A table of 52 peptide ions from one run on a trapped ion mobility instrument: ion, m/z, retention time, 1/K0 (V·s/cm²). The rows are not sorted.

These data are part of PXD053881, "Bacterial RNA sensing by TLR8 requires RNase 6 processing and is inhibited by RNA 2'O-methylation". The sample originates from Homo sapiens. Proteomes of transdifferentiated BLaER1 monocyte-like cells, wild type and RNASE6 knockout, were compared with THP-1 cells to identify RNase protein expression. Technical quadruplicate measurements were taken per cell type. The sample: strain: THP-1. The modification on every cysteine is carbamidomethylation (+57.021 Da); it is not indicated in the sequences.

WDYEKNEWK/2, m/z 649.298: 32.2 min, 1/K0 0.949
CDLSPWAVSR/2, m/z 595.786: 50.1 min, 1/K0 0.890
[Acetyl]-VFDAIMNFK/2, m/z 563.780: 89.7 min, 1/K0 0.885
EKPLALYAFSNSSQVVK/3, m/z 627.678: 61.6 min, 1/K0 0.855
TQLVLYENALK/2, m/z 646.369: 59.0 min, 1/K0 0.971
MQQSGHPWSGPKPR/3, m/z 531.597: 9.2 min, 1/K0 0.853
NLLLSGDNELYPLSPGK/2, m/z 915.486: 77.9 min, 1/K0 1.118
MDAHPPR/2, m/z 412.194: 6.3 min, 1/K0 0.762
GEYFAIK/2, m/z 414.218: 34.7 min, 1/K0 0.776
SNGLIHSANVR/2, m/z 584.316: 11.7 min, 1/K0 0.910
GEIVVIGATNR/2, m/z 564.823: 36.7 min, 1/K0 0.908
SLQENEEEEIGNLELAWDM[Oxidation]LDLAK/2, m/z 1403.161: 92.1 min, 1/K0 1.360
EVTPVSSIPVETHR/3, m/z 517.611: 36.6 min, 1/K0 0.853
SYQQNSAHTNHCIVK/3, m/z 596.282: 6.9 min, 1/K0 0.863
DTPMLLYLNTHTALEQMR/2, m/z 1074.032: 81.4 min, 1/K0 1.284
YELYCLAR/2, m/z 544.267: 49.7 min, 1/K0 0.878
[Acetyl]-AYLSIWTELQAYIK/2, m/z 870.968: 95.2 min, 1/K0 1.144
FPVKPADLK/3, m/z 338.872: 28.2 min, 1/K0 0.722
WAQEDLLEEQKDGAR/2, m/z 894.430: 40.7 min, 1/K0 1.148
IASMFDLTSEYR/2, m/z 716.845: 72.3 min, 1/K0 0.978
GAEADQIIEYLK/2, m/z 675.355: 71.6 min, 1/K0 0.989
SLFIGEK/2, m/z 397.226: 31.9 min, 1/K0 0.743
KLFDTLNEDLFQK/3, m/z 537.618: 72.3 min, 1/K0 0.789
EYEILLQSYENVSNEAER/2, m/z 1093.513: 76.3 min, 1/K0 1.201
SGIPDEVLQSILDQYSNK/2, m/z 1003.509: 90.4 min, 1/K0 1.156
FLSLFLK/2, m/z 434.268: 76.1 min, 1/K0 0.786
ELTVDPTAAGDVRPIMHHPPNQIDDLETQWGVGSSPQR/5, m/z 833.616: 73.0 min, 1/K0 1.008
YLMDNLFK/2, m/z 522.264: 71.5 min, 1/K0 0.859
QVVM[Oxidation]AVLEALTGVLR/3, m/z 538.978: 95.1 min, 1/K0 0.853
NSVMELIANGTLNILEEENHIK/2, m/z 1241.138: 91.8 min, 1/K0 1.422
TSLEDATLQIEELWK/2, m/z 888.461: 89.6 min, 1/K0 1.095
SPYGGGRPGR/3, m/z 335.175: 4.5 min, 1/K0 0.710
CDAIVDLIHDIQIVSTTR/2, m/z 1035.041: 92.6 min, 1/K0 1.250
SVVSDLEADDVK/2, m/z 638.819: 47.4 min, 1/K0 0.935
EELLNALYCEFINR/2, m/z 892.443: 90.7 min, 1/K0 1.112
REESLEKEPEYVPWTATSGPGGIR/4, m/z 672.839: 57.3 min, 1/K0 0.942
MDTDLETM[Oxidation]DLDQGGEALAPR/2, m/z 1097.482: 63.1 min, 1/K0 1.218
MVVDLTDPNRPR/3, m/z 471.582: 35.7 min, 1/K0 0.801
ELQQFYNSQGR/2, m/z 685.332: 30.3 min, 1/K0 0.946
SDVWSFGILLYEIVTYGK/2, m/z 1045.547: 95.4 min, 1/K0 1.203
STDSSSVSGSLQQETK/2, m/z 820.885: 19.4 min, 1/K0 1.025
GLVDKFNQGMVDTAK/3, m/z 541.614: 48.3 min, 1/K0 0.821
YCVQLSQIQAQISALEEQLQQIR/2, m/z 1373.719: 95.1 min, 1/K0 1.365
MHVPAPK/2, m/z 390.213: 9.0 min, 1/K0 0.728
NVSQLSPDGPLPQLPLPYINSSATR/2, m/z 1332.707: 86.6 min, 1/K0 1.328
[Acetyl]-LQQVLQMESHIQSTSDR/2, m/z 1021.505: 66.6 min, 1/K0 1.197
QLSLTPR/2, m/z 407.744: 22.8 min, 1/K0 0.805
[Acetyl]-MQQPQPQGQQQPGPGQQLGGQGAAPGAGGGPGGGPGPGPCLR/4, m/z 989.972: 64.0 min, 1/K0 1.124
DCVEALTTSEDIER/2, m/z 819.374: 49.1 min, 1/K0 1.037
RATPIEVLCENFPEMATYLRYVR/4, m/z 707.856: 79.1 min, 1/K0 0.961
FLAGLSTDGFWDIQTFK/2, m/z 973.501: 89.4 min, 1/K0 1.151
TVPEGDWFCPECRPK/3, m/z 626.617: 51.4 min, 1/K0 0.822